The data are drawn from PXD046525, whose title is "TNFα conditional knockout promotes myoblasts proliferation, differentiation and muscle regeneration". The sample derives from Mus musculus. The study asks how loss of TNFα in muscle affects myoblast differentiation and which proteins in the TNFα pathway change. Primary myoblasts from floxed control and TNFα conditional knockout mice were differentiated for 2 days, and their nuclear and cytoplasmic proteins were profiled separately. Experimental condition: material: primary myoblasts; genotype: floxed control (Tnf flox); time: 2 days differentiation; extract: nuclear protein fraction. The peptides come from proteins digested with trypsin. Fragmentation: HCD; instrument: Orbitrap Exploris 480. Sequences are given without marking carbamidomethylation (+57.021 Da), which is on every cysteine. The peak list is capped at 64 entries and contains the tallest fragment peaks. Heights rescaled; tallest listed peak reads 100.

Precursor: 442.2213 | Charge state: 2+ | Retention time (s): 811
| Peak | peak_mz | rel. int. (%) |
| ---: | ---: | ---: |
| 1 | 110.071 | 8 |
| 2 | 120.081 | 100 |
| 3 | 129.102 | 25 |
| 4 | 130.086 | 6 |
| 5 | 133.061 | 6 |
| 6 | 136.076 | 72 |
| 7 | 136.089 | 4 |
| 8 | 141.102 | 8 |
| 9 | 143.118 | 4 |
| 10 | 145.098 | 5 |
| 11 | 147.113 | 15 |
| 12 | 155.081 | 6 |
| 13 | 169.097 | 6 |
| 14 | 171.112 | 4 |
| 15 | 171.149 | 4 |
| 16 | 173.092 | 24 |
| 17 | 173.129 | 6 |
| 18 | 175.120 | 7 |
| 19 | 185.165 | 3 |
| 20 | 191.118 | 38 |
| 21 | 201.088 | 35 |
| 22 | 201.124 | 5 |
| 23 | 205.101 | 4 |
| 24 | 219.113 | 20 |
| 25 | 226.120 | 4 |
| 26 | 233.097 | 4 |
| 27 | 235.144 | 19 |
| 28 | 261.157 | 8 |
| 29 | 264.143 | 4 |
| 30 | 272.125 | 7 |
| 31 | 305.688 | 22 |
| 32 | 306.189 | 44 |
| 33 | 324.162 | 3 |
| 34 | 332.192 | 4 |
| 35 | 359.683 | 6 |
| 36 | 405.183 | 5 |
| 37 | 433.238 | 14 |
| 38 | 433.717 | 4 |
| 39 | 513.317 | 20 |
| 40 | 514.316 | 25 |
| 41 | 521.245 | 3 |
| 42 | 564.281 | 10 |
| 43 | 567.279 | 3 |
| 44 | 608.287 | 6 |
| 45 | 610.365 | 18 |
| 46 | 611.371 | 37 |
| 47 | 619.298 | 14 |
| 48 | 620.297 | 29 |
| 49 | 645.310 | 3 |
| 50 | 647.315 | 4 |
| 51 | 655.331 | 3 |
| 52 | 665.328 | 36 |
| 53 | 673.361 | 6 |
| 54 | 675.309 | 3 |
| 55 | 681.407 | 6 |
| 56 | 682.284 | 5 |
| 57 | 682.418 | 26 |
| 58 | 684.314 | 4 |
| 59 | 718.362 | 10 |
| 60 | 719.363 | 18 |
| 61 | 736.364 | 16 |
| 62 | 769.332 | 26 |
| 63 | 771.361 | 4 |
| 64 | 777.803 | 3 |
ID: FATMTANK
Probability correct: 99%
Mods: none
Chemical formula: C38H62N10O12S
Precursor mass error: +1.3 ppm
Bonds covered: 7 of 7
Source protein: E3 SUMO-protein ligase RanBP2 (Ranbp2, Q9ERU9)
Location: 1403-1410
Peak assignments: imm F = 120.081 | y1-H2O = 129.102 | y1-NH3 = 130.086 | y1 = 147.113 | a2 = 191.118 | b2 = 219.113 | y2 = 261.157 | y6-H2O^2 = 324.162 | y3 = 332.192 | y7-H2O^2 = 359.683 | int. ATMT = 405.183 | y4 = 433.238 | y5 = 564.281 | y6-H2O = 647.315 | y6 = 665.328 | y7-H2O = 718.362 | y7 = 736.364
Probably mixed in: AEAPPLQR/2 at m/z 441.25, with y1 = 175.120 | b2 = 201.088 | b3 = 272.125 | y4 = 513.317 | y5 = 610.365 | y6 = 681.407